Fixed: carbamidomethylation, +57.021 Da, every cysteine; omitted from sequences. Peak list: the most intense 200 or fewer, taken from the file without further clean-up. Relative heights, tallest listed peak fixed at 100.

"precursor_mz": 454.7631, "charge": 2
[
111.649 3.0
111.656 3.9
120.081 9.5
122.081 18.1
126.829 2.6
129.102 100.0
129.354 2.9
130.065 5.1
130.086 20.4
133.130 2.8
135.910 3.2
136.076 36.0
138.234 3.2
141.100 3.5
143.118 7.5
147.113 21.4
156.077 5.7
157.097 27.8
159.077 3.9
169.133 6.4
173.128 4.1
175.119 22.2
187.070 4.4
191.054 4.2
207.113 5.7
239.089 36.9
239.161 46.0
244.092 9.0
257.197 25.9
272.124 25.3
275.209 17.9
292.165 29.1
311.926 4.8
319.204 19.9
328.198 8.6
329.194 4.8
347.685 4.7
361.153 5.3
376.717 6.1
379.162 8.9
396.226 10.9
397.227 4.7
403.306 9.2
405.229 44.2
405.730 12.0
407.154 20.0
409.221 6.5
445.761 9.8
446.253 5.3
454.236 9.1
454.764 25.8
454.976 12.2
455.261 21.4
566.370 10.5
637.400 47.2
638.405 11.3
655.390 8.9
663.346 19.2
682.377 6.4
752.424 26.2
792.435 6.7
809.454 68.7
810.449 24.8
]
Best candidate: VGDAYKKK - very strong
PTMs: none
Monoisotopic mass: 907.5127 Da
Precursor error: -1.2 ppm
Matched intensity: 68%
Protein match: Nicotinamide/nicotinic acid mononucleotide adenylyltransferase 1 (NMNAT1, Q9HAN9)
Location: 51-58
Protein's organism: Homo sapiens
Fragment assignments:
a2: 129.102
y1-17: 130.086
immonium Y: 136.076
y1: 147.113
b2: 157.097
internal-DA-28: 159.077
internal-DA: 187.070
internal-GDA: 244.092
y2-18: 257.197
b3: 272.124
y2: 275.209
internal-YK: 292.165
y5^2: 319.204
y6^2: 376.717
y7-18^2: 396.226
y3: 403.306
y7^2: 405.229
y7^2 iso1: 405.730
internal-GDAY: 407.154
precursor-18^2: 445.761
precursor-17^2: 446.253
precursor^2: 454.764
precursor^2 iso1: 455.261
y4: 566.370
y5: 637.400
y5 iso1: 638.405
y6: 752.424
y7-17: 792.435
y7: 809.454

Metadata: Species sampled: Homo sapiens. Fragmentation by HCD.